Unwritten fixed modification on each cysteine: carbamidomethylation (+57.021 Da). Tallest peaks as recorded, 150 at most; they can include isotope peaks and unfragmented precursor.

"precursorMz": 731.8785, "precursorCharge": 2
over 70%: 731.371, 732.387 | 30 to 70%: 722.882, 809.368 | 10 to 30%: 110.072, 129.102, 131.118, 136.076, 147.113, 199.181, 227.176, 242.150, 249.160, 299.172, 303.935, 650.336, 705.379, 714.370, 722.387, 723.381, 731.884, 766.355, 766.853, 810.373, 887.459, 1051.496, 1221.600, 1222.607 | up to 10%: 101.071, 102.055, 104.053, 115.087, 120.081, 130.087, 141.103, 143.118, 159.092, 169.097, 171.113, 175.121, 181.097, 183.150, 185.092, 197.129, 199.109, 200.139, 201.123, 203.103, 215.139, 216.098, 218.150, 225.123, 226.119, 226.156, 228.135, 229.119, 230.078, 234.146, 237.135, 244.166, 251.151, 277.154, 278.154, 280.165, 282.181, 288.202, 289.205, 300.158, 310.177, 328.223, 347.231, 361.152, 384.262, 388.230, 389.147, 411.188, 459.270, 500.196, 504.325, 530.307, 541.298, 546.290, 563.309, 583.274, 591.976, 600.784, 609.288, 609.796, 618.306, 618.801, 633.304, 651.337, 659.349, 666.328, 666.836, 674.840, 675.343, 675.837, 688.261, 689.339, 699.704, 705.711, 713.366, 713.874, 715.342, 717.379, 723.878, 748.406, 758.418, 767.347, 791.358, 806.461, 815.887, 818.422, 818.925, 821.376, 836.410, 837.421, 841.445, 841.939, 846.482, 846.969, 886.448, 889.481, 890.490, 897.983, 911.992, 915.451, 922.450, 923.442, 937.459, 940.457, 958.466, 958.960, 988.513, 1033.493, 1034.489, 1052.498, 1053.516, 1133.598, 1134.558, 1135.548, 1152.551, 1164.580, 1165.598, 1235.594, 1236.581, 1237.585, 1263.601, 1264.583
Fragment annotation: 101.071: imm. Q, 102.055: imm. E, 129.102: y1-H2O, 130.087: y1-NH3, 136.076: imm. Y, 147.113: y1, 225.123: b2-NH3, 242.150: b2, 299.172: b3, 300.158: int. GIE, 310.177: y2, 500.196: int. PEGTD, 541.298: b5, 583.274: y5, 666.328: y12-H2O++, 791.358: y7-H2O, 809.368: y7, 810.373: y7 iso1, 922.450: y8, 1033.493: y9-H2O, 1051.496: y9, 1052.498: y9 iso1, 1164.580: y10, 1221.600: y11, 1222.607: y11 iso1
Peptide: LQGIEIPEGTDYK, 99%
Formula: C65H103N15O23
Mass error: +5.0 ppm
Matched intensity: 24%
Bonds covered: 8 of 12
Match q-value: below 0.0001
Species: Mus musculus

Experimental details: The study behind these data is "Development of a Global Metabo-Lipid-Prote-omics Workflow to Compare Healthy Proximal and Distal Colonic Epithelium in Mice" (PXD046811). The analysed material came from Mus musculus. Sample details: genotype: wild type; health: healthy. Proteolysis was carried out with trypsin. Setup: Q Exactive HF-X, HCD.